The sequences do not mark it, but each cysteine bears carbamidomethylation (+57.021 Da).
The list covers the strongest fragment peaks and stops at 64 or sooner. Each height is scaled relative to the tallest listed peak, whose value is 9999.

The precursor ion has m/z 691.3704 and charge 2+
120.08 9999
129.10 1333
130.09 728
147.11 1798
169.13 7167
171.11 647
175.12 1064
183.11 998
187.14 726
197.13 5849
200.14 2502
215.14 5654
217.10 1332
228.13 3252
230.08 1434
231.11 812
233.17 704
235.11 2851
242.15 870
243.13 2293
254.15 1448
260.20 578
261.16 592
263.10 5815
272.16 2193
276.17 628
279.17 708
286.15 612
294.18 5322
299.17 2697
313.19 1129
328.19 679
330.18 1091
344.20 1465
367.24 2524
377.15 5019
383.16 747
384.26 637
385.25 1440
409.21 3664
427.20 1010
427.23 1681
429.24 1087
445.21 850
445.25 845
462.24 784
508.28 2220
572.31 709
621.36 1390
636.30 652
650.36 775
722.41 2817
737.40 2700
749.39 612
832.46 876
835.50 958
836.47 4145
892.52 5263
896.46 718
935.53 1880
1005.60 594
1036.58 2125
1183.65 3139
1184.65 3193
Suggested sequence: FDNIGITLVDFK (99%)
Modifications: none | Chemical formula: C65H100N14O19 | Error: -1.9 ppm | Share of listed intensity explained: 43% | Backbone bonds with an ion: 10 of 11 | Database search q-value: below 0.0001 | Protein match: Phosphoribosylaminoimidazole-succinocarboxamide synthase (purC, Q8REV1) | Taxon: Fusobacterium nucleatum | Residues whose order the peaks leave open: F1-D2
Assigned peaks: 120.08 Imm-F | 129.10 y(1)-H2O | 130.09 y(1)-NH3 | 147.11 y(1) | 235.11 a(2) | 254.15 int(GIT-H2O) | 263.10 b(2) | 272.16 int(GIT) | 276.17 y(2)-H2O | 294.18 y(2) | 328.19 int(LVD) | 377.15 b(3) | 385.25 int(IGIT) | 409.21 y(3) | 429.24 int(TLVD) | 508.28 y(4) | 621.36 y(5) | 722.41 y(6) | 835.50 y(7) | 892.52 y(8) | 1005.60 y(9)

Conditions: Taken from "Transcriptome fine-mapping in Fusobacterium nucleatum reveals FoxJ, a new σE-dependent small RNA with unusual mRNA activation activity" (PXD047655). Organism: Fusobacterium nucleatum subsp. nucleatum ATCC 23726. Proteolysis was carried out with trypsin. MS/MS on Orbitrap Fusion, fragmentation by HCD.